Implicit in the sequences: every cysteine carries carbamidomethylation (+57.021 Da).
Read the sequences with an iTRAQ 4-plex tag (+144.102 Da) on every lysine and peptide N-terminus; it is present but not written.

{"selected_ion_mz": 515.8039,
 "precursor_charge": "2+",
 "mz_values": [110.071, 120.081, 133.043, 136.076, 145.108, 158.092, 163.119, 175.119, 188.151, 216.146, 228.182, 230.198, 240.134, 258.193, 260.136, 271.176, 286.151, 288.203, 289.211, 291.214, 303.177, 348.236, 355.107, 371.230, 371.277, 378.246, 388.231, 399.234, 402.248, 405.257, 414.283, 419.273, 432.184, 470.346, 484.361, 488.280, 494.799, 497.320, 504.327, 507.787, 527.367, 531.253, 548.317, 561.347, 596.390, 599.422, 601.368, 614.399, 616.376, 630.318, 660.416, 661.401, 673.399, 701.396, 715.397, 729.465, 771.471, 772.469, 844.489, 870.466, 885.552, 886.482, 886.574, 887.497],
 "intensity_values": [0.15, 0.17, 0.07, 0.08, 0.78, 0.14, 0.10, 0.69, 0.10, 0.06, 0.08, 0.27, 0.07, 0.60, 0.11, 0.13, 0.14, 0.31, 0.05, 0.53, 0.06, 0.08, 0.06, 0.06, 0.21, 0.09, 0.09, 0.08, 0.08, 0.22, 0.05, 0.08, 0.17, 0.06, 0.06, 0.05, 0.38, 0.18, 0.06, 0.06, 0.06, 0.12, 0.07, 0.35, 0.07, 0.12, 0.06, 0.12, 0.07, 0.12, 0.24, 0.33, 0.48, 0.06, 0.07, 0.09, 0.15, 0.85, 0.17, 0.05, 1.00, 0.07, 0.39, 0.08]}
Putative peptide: DGDVVILR (prob. 99%)
Modifications: only the fixed ones; Formula: C42[13C]3H79N12[15N]O14; Calculated mass: 1029.5940 Da; Error: -0.8 ppm; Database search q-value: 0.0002; Neutral mass: 1029.593 Da; Order not fixed by the main ion series: G2-D3
Matched peaks: 145.108 = tag ion, 158.092 = y1-NH3, 175.119 = y1, 260.136 = b1, 271.176 = y2-NH3, 288.203 = y2, 432.184 = b3, 531.253 = b4, 599.422 = y5, 630.318 = b5, 771.471 = y7

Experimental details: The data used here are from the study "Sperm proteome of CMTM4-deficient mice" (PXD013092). This sample is of Mus musculus origin. Recorded for this sample: material: sperm; itraq mix: Cmtm4 knockout and wild type. The sample was digested using trypsin. The data come from Q Exactive.